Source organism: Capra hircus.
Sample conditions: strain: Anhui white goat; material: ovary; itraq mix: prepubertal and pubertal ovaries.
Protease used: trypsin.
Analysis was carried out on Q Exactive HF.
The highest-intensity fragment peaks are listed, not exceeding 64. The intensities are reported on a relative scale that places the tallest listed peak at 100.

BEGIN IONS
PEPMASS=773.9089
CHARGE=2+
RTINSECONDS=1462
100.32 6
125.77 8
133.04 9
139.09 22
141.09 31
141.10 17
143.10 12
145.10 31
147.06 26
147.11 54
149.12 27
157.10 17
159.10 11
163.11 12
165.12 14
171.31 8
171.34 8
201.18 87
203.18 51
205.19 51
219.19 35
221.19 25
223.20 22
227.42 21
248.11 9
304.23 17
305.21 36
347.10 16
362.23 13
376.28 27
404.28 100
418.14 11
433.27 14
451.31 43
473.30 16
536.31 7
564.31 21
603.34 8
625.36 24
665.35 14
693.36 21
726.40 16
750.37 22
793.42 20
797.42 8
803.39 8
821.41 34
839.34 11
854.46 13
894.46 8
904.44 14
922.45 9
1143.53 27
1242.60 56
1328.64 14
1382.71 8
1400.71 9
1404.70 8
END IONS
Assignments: 451.31: y1 +K[+304.2054]; 625.36: y2 +C[+71.0371]; 726.40: y3 +T; 854.46: y5 +GA; 1143.53: y7 +C[+57.0215]E; 404.28: b1 +[+304.2054]-V; 564.31: b2 +C[+57.0215]; 693.36: b3 +E; 750.37: b4 +G; 821.41: b5 +A; 922.45: b6 +T; 803.39: b5-18; 904.44: b6-18; 376.28: a1; 536.31: a2; 665.35: a3; 894.46: a6; 347.10: internal C[+57.0215]EG; 133.04: immonium C(cam); 305.21: whole tag
Possible sequences:
#1 [+304.2054]-VC[+57.0215]EGATC[+71.0371]K[+304.2054], probability 90%
Formula: C50[13C]14H111N17[15N]2O20S2 | Error: -4.7 ppm | Intensity explained: 37% | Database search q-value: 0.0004 | Observed mass: 1545.803 Da | Residues whose order the peaks leave open: none